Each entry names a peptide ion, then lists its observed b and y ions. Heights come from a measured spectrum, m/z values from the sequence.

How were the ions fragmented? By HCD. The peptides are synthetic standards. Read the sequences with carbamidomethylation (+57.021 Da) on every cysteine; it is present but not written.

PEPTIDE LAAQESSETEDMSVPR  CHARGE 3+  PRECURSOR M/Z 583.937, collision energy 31
136.589(2) = y2++
175.119(54) = y1
185.128(28) = b2
256.166(12) = b3
272.172(58) = y2
371.240(47) = y3
384.224(12) = b4
458.272(100) = y4
513.267(10) = b5
532.240(1) = y9++
589.313(27) = y5
600.299(19) = b6
687.331(8) = b7
704.340(52) = y6
783.341(4) = y14++
816.373(5) = b8
833.382(22) = y7
917.421(6) = b9
934.430(14) = y8
1046.464(3) = b10
1063.472(1) = y9
1150.505(1) = y10
1161.491(10) = b11
1366.579(2) = y12
1494.638(1) = y13

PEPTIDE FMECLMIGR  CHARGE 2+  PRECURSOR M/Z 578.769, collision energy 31
175.119(57) = y1
232.140(28) = y2
279.116(32) = b2
345.224(14) = y3
375.193(17) = y6++
439.715(3) = y7++
476.265(30) = y4
505.235(11) = y8++
589.349(25) = y5
681.273(2) = b5
749.380(46) = y6
878.422(100) = y7
1009.463(16) = y8

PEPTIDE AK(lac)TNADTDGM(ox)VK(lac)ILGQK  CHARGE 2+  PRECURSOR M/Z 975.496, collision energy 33
147.113(18) = y1
272.160(100) = b2
275.171(9) = y2
332.193(74) = y3
373.208(39) = b3
445.277(93) = y4
487.251(9) = b4
558.288(20) = b5
558.361(47) = y5
673.315(5) = b6
732.374(5) = y13++
758.477(41) = y6
774.363(3) = b7
857.545(19) = y7
1004.581(4) = y8
1061.602(28) = y9
1093.447(2) = b10
1176.629(20) = y10
1192.515(3) = b11
1277.677(24) = y11
1392.704(26) = y12
1463.741(9) = y13
1577.784(8) = y14
1678.832(13) = y15

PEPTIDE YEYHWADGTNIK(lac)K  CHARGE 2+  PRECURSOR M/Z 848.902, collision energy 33
147.113(25) = y1
293.113(32) = b2
347.229(100) = y2
456.177(5) = b3
460.313(12) = y3
574.356(6) = y4
593.235(40) = b4
621.317(25) = y10++
675.404(3) = y5
702.849(9) = y11++
732.425(26) = y6
767.370(3) = y12++
779.315(23) = b5
847.452(18) = y7
850.352(15) = b6
918.489(57) = y8
965.379(14) = b7
1022.400(9) = b8
1104.568(65) = y9
1123.448(8) = b9
1237.491(27) = b10
1241.627(12) = y10
1350.575(20) = b11
1404.691(5) = y11
1550.691(4) = b12

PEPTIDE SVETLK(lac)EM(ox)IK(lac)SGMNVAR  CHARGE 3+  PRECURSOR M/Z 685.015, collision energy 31
175.119(20) = y1
187.108(30) = b2
246.156(20) = y2
316.150(10) = b3
345.224(3) = y3
365.703(1) = b6++
367.684(2) = y7++
417.198(9) = b4
430.224(3) = b7++
459.267(13) = y4
467.742(6) = y8++
524.284(3) = y9++
530.282(5) = b5
590.308(12) = y5
597.802(1) = y10++
647.329(21) = y6
660.342(1) = b10++
734.361(100) = y7
859.441(5) = b7
869.447(2) = y14++
934.477(36) = y8
1006.476(1) = b8
1047.562(6) = y9
1119.560(1) = b9
1194.597(6) = y10
1323.640(4) = y11
1523.756(2) = y12